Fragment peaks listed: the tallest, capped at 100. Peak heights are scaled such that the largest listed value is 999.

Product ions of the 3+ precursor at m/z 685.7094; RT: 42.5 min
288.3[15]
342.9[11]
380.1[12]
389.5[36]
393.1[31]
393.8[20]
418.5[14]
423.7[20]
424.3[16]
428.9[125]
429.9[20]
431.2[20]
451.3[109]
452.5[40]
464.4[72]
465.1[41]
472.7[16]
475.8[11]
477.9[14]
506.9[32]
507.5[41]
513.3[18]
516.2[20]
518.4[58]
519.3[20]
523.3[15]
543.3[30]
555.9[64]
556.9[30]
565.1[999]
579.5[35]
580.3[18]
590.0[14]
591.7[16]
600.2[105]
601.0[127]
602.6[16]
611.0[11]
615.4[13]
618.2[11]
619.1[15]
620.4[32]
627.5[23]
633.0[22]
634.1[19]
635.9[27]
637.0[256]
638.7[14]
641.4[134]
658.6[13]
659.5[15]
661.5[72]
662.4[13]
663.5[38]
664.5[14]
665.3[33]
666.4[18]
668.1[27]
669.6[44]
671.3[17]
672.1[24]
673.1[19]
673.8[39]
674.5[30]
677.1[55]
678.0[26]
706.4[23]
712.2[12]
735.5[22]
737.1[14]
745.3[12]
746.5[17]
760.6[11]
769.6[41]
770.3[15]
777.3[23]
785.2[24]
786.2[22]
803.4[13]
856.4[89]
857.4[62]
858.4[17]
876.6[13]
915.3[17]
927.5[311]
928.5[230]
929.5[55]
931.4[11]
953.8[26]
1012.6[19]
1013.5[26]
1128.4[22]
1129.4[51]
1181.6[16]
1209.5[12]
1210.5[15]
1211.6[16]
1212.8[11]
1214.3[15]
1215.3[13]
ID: [TMTpro]-NVPGLAAPSS[Phospho]PTQK[TMTpro]
ID confidence: more likely than not
Other candidates: [TMTpro]-NVPGLAAPSSPT[Phospho]QK[TMTpro] [less likely]
The fragments leave the site open.
Protein's organism: Mus musculus
Ion assignments, taking the likeliest candidate: 423.7 (y5-H3PO4^2+), 428.9 (b6^2+), 451.3 (y1), 518.4 (b2), 519.3 (b2 isotope), 565.1 (y7^2+), 579.5 (y2), 600.2 (y8^2+), 635.9 (y9^2+), 769.6 (y12^2+), 856.4 (b6), 857.4 (b6 isotope), 927.5 (b7), 928.5 (b7 isotope), 1013.5 (y6-H2O), 1128.4 (y7)

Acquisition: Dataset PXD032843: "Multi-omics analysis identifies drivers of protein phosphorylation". The sample material stems from Mus musculus. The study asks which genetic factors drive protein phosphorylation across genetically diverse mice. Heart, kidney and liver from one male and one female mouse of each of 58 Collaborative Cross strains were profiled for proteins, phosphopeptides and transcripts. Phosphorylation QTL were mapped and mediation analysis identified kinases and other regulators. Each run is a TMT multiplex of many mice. The digest was prepared with Lys-C. Precursor fragmentation: CID. The fragment scans are low resolution (about ±0.5 m/z).